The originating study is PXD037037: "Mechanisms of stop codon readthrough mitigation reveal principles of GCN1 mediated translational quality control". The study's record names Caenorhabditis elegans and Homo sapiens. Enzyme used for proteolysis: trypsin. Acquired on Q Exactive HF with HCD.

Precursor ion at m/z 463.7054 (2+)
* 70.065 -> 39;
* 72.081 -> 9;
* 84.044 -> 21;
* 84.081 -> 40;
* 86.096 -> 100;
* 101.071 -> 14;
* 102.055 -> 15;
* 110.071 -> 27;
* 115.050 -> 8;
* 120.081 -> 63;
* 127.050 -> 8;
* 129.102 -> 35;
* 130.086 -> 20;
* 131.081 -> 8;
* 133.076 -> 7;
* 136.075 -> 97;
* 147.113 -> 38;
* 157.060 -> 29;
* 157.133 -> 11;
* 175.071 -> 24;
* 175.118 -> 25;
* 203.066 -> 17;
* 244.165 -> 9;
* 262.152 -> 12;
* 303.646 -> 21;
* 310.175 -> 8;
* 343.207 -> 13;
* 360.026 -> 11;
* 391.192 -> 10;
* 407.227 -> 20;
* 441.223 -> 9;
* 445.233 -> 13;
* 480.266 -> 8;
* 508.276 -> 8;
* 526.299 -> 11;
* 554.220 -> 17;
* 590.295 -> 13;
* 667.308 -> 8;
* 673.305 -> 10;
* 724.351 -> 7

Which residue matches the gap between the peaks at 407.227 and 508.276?
The gap comes to 101.049. The residue that fits is threonine (T), residue mass 101.048.

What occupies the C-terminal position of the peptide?
That is lysine (K).

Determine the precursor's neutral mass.
925.396 Da [(m/z − 1.00728) × 2].

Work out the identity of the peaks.
70.07: immonium P, 84.04: immonium E-H2O, 84.08: immonium K-NH3, 102.06: immonium E, 129.10: y1-H2O, 130.09: y1-NH3, 136.08: immonium Y, 147.11: y1, 175.07: a2, 203.07: b2, 310.18: y2, 407.23: y3, 508.28: y4, 724.35: y6

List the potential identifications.
SDSETPYK (strong)

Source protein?
Cytochrome c oxidase assembly protein COX18, mitochondrial (COX18, Q8N8Q8, Homo sapiens), residues 312 to 319.

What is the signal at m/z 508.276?
m/z 508.276 represents y4, namely the last 4 residues (TPYK), charge 1+.